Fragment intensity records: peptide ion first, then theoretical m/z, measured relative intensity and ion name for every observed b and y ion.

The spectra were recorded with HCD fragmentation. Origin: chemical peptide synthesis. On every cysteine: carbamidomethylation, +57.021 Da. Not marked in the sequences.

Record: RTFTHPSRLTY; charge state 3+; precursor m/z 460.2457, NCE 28
182.081/7 (y1)
283.129/1 (y2)
322.169/29 (b5^2)
368.703/74 (y6^2)
405.224/3 (b3)
437.233/4 (y7^2)
492.262/2 (b8^2)
506.272/42 (b4)
552.314/2 (y4)
561.291/1 (y9^2)
599.328/7 (b10^2)
611.814/1 (y10^2)
639.346/14 (y5)
643.331/38 (b5)
736.399/100 (y6)
873.458/1 (y7)

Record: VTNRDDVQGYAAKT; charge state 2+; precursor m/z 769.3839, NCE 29
120.066/1 (y1)
201.123/3 (b2)
248.160/73 (y2)
319.198/31 (y3)
390.235/25 (y4)
400.698/1 (b7^2)
464.728/8 (b8^2)
471.267/5 (b4)
493.239/26 (b9^2)
553.298/6 (y5)
574.770/24 (b10^2)
586.294/8 (b5)
610.289/25 (b11^2)
645.807/6 (b12^2)
669.326/3 (y12^2)
701.321/35 (b6)
709.855/7 (b13^2)
719.850/4 (y13^2)
738.378/17 (y7)
800.390/22 (b7)
837.446/7 (y8)
928.448/31 (b8)
952.473/2 (y9)
985.470/39 (b9)
1067.500/1 (y10)
1148.533/39 (b10)
1219.570/61 (b11)
1223.601/1 (y11)
1290.607/100 (b12)
1337.644/1 (y12)
1418.702/1 (b13)

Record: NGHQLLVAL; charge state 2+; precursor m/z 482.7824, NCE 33
132.102/64 (y1)
203.139/66 (y2)
275.640/4 (b5^2)
302.207/2 (y3)
309.131/15 (b3)
332.182/6 (b6^2)
381.716/1 (b7^2)
437.189/37 (b4)
550.273/81 (b5)
663.357/100 (b6)
762.426/34 (b7)
833.463/7 (b8)

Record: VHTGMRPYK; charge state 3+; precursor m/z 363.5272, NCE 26
147.113/25 (y1)
237.135/95 (b2)
376.200/20 (y6^2)
426.723/100 (y7^2)
495.253/48 (y8^2)
563.330/17 (y4)
751.392/32 (y6)
852.440/32 (y7)

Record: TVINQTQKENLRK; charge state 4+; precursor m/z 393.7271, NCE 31
147.113/8 (y1)
201.123/29 (b2)
265.674/2 (y4^2)
303.214/6 (y2)
330.195/3 (y5^2)
394.243/13 (y6^2)
416.298/6 (y3)
428.250/1 (b4)
457.928/6 (y11^3)
458.272/9 (y7^2)
490.951/1 (y12^3)
508.796/31 (y8^2)
530.341/16 (y4)
556.309/4 (b5)
572.825/19 (y9^2)
629.847/100 (y10^2)
635.344/8 (b11^2)
659.383/23 (y5)
686.389/7 (y11^2)
787.478/15 (y6)
915.537/7 (y7)
1016.585/8 (y8)

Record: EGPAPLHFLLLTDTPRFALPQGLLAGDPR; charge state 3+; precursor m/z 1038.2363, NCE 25
175.119/2 (y1)
187.071/1 (b2)
272.172/100 (y2)
284.124/1 (b3)
355.161/2 (b4)
512.283/1 (y10^2)
565.298/2 (b6)
702.357/4 (b7)
753.404/1 (b14^2)
798.447/1 (y8)
804.454/1 (y15^2)
849.425/2 (b8)
854.978/10 (y16^2)
912.492/1 (y17^2)
962.509/2 (b9)
963.016/2 (y18^2)
1019.558/3 (y19^2)
1023.558/3 (y10)
1045.575/1 (b19^2)
1075.594/2 (b10)
1076.100/3 (y20^2)
1132.642/3 (y21^2)
1188.678/1 (b11)
1206.176/4 (y22^2)
1207.679/1 (y12)
1274.705/4 (y23^2)
1379.774/6 (y25^2)
1404.752/4 (b13)
1415.292/1 (y26^2)
1421.269/21 (b27^2)

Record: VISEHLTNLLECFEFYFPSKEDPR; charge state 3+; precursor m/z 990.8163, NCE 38
175.119/13 (y1)
213.160/2 (b2)
272.172/100 (y2)
300.192/1 (b3)
387.199/1 (y3)
429.234/1 (b4)
447.738/1 (b8^2)
504.280/1 (b9^2)
516.241/1 (y4)
560.822/1 (b10^2)
566.293/5 (b5)
644.336/1 (y5)
679.377/4 (b6)
731.368/1 (y6)
780.425/2 (b7)
828.421/7 (y7)
894.468/4 (b8)
975.489/2 (y8)
1007.552/6 (b9)
1120.636/2 (b10)
1138.553/2 (y9)
1249.679/3 (b11)
1285.621/1 (y10)
1409.709/1 (b12)
1414.664/1 (y11)
1556.778/1 (b13)

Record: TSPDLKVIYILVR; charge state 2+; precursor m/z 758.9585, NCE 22
175.119/2 (y1)
189.087/2 (b2)
387.271/2 (y3)
401.167/3 (b4)
500.355/2 (y4)
514.251/7 (b5)
558.879/6 (y9^2)
642.346/3 (b6)
663.419/5 (y5)
664.919/100 (y11^2)
708.435/6 (y12^2)
741.414/14 (b7)
776.503/12 (y6)
854.498/3 (b8)
875.571/19 (y7)
1003.666/12 (y8)
1116.750/6 (y9)
1328.830/2 (y11)

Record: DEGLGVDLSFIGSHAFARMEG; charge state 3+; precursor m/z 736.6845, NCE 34
245.077/61 (b2)
302.098/100 (b3)
415.182/5 (b4)
459.716/4 (y8^2)
472.204/5 (b5)
492.223/7 (y4)
531.743/8 (y10^2)
563.261/11 (y5)
588.285/11 (y11^2)
661.819/13 (y12^2)
705.335/25 (y13^2)
710.329/16 (y6)
761.877/16 (y14^2)
781.366/24 (y7)
819.391/24 (y15^2)
868.925/5 (y16^2)
897.436/24 (y17^2)
918.425/14 (y8)
982.488/5 (y19^2)
1005.457/10 (y9)
1062.479/60 (y10)
1175.563/19 (y11)
1322.631/7 (y12)
1409.663/7 (y13)

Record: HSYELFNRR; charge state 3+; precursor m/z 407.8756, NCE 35
175.119/23 (y1)
223.135/2 (y3^2)
225.098/13 (b2)
296.669/4 (y4^2)
331.220/1 (y2)
353.211/21 (y5^2)
388.162/3 (b3)
417.733/6 (y6^2)
445.263/3 (y3)
499.264/26 (y7^2)
517.204/7 (b4)
524.254/2 (b8^2)
542.780/100 (y8^2)
592.331/3 (y4)
630.288/3 (b5)
705.415/1 (y5)

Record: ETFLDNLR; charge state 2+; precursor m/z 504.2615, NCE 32
175.119/11 (y1)
231.098/8 (b2)
259.140/1 (y4^2)
288.203/6 (y2)
315.682/2 (y5^2)
378.166/1 (b3)
389.216/3 (y6^2)
402.246/31 (y3)
517.273/100 (y4)
630.357/70 (y5)
777.425/48 (y6)
878.473/4 (y7)

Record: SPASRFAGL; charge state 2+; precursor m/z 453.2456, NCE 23
132.102/7 (y1)
185.092/21 (b2)
189.123/13 (y2)
250.135/1 (b5^2)
256.129/9 (b3)
260.160/2 (y3)
323.669/1 (b6^2)
343.161/2 (b4)
359.188/9 (b7^2)
361.203/5 (y7^2)
387.698/8 (b8^2)
407.229/2 (y4)
409.730/100 (y8^2)
499.262/3 (b5)
563.330/5 (y5)
646.331/4 (b6)
650.362/25 (y6)
717.368/13 (b7)
721.399/54 (y7)
774.389/9 (b8)
818.452/4 (y8)

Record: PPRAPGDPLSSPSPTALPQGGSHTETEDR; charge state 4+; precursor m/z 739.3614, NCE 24
175.119/6 (y1)
290.146/8 (y2)
346.180/36 (b7^2)
351.214/1 (b3)
394.706/13 (b8^2)
419.188/1 (y3)
422.251/2 (b4)
438.529/1 (y12^3)
444.196/2 (y7^2)
451.248/51 (b9^2)
476.223/1 (y13^3)
487.712/1 (y8^2)
494.764/37 (b10^2)
538.280/60 (b11^2)
544.734/2 (y10^2)
565.936/62 (y16^3)
576.325/1 (b6)
586.807/6 (b12^2)
594.947/5 (y17^3)
627.298/100 (y18^3)
630.323/36 (b13^2)
649.279/2 (y5)
656.308/32 (y19^3)
657.289/39 (y12^2)
678.849/1 (b14^2)
685.319/4 (y20^3)
691.352/43 (b7)
713.831/9 (y13^2)
729.373/3 (b15^2)
749.350/10 (y14^2)
750.326/5 (y6)
755.365/19 (y22^3)
764.891/5 (b16^2)
769.389/1 (b24^3)
788.405/3 (b8)
799.874/6 (y15^2)
812.403/1 (b25^3)
821.433/6 (b17^2)
845.065/1 (y25^3)
848.400/54 (y16^2)
887.385/1 (y7)
889.100/1 (b27^3)
891.916/16 (y17^2)
901.489/12 (b9)
940.443/68 (y18^2)
953.129/1 (y28^3)
983.959/13 (y19^2)
988.521/7 (b10)
1027.475/23 (y20^2)
1031.439/1 (y9)
1075.553/16 (b11)
1084.017/1 (y21^2)
1088.460/2 (y10)
1132.543/5 (y22^2)
1259.638/3 (b13)
1313.572/15 (y12)
1426.656/1 (y13)